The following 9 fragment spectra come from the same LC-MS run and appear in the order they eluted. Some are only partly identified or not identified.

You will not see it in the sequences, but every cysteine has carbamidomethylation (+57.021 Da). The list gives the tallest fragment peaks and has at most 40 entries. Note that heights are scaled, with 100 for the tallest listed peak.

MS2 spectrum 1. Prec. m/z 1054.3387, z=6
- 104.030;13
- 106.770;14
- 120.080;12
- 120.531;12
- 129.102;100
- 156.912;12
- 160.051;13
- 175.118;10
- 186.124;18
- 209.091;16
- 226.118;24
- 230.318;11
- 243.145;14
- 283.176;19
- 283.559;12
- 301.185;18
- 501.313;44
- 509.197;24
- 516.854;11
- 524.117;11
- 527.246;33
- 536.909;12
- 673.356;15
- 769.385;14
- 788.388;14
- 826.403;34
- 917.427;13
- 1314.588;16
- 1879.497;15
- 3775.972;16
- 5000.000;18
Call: no confident match
Precursor neutral mass: 6319.989 Da

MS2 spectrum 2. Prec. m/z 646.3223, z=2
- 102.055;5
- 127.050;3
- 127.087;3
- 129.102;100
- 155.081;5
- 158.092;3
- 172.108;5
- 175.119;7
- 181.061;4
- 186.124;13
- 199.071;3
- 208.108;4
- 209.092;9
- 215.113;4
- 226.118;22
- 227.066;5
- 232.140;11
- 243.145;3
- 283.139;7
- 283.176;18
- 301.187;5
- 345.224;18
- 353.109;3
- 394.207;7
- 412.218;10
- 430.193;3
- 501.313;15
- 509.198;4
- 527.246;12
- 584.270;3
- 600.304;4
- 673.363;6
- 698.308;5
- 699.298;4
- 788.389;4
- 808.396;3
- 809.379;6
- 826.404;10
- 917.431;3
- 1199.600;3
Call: none found
Precursor neutral mass: 1290.630 Da

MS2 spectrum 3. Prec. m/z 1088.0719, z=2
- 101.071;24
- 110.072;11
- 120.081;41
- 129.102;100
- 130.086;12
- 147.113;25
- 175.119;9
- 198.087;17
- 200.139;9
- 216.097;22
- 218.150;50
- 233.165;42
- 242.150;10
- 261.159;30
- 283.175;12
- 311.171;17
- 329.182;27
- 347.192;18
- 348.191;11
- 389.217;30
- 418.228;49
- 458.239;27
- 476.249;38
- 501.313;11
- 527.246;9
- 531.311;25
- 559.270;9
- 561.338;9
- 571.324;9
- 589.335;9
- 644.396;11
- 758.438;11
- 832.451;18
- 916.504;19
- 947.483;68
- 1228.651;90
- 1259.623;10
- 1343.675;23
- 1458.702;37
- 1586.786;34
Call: no confident match
Precursor neutral mass: 2174.129 Da

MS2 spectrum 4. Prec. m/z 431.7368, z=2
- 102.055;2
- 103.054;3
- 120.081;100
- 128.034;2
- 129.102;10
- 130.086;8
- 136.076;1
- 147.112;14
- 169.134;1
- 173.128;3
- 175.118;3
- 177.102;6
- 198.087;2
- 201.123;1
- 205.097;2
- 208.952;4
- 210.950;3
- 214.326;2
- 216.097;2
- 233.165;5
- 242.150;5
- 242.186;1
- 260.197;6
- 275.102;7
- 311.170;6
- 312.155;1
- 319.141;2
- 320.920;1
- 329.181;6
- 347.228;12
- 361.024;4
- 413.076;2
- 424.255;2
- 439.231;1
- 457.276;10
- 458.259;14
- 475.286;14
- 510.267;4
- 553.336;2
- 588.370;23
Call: [Acetyl]-MTISQLK
Match confidence: 0.75
Precursor neutral mass: 861.459 Da
Ions assigned: 588.370 = y5, 147.112 = y1, 475.286 = y4, 458.259 = y4-NH3, 129.102 = y1-H2O, 457.276 = y4-H2O, 130.086 = y1-NH3, 275.102 = b2, 329.181 = int(ISQ), 260.197 = y2, 311.170 = int(ISQ-H2O), 242.186 = y2-H2O

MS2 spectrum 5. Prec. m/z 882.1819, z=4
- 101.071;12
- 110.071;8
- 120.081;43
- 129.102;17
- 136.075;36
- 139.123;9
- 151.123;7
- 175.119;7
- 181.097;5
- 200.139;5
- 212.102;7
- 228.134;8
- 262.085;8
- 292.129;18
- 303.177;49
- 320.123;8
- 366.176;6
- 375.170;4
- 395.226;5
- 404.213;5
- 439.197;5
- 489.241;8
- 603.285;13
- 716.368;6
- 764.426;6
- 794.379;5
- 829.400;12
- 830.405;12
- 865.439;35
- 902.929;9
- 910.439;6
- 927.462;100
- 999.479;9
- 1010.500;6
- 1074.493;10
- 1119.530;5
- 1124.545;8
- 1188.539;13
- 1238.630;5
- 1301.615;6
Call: no peptide assigned
Precursor neutral mass: 3524.698 Da

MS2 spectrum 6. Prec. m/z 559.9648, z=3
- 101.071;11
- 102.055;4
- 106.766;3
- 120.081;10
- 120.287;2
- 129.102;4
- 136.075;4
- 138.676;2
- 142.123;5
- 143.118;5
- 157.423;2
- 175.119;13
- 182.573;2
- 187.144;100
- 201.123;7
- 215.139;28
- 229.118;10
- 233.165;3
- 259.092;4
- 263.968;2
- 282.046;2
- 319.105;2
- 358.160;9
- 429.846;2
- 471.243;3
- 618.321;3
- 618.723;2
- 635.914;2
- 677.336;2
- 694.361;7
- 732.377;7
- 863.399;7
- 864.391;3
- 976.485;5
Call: TIVEELLADSEFRR
Match confidence: 0.85
Modified residues: none | Precursor error: -0.5 ppm | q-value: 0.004 | Precursor neutral mass: 1676.873 Da | Residues whose order the peaks leave open: T1-I2, V3-E4, E5-D9, S10-R13
Ions assigned: 187.144 = a2, 215.139 = b2, 175.119 = y1, 229.118 = int(VE), 120.081 = immonium F, 358.160 = int(VEE), 201.123 = int(VE-CO), 694.361 = y5, 863.399 = y7-NH3, 732.377 = y12²⁺, 976.485 = y8-NH3, 259.092 = int(EE), 102.055 = immonium E, 471.243 = int(IVEE), 618.321 = y10²⁺, 677.336 = y5-NH3

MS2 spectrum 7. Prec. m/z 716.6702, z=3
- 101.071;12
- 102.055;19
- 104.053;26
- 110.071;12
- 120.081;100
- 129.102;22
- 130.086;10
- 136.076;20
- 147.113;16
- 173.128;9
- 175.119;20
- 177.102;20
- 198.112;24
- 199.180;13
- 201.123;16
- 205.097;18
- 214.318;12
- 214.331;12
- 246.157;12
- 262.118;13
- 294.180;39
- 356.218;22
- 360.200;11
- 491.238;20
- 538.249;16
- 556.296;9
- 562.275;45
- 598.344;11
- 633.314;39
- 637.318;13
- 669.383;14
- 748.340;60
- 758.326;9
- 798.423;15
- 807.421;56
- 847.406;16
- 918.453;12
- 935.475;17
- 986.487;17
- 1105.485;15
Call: no peptide assigned
Precursor neutral mass: 2146.989 Da

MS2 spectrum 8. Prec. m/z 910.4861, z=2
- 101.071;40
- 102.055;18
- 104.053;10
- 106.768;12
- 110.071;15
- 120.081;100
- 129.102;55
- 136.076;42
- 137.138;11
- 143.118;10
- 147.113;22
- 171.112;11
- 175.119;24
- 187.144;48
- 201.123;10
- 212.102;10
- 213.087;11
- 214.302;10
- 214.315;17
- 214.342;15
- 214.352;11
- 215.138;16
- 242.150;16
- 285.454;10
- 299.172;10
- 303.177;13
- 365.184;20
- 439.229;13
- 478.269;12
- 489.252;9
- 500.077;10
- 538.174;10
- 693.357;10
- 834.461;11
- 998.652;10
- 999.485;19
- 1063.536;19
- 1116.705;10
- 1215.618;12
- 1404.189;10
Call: none found
Precursor neutral mass: 1818.958 Da

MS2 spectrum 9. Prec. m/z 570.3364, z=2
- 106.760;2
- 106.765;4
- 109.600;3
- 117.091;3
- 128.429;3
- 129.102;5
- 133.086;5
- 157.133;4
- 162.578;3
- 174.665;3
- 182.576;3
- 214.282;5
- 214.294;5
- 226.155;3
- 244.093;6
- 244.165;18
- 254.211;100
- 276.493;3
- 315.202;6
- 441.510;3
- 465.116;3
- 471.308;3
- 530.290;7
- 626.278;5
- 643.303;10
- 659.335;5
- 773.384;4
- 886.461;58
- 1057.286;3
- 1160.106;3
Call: none found
Precursor neutral mass: 1138.658 Da

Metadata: Sampled organism(s): Mus musculus. Digestion enzyme: trypsin. Instrument used: Q Exactive HF. Fragmentation used: HCD.